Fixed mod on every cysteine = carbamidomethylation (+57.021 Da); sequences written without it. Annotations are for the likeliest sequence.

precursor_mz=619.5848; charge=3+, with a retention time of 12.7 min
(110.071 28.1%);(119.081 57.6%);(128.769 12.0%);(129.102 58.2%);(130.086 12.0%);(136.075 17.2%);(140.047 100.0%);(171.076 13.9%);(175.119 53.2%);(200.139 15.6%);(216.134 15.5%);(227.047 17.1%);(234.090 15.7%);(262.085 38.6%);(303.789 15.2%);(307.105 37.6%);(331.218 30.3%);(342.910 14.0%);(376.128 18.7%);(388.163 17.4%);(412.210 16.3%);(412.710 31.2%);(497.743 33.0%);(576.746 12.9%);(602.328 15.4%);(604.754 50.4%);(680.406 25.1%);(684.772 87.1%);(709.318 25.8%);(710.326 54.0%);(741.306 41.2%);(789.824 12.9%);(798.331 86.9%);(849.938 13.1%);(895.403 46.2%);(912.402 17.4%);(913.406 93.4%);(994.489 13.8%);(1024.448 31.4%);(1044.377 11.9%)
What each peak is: 175.119 [y1 +R] | 331.218 [y2 +R] | 604.754 [y11++] | 684.772 [y12++ +C] | 741.306 [y13++ +L] | 798.331 [y14++ +N] | 262.085 [b2 +TC] | 376.128 [b3 +N] | 789.824 [y14-NH3++] | 234.090 [a2] | 388.163 [CNL internal]
Best candidate: TCNLCGGGSCQDTDRR [0.90]
Chemical formula: C67H113N27O29S3 | Intensity explained: 35% | Neutral mass: 1855.733 Da

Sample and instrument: The specimen is from Actinia fragacea. Sample details: extract: SDT buffer protein extract, trypsin digest. The proteins had been digested by trypsin. Acquisition: HCD on Q Exactive HF.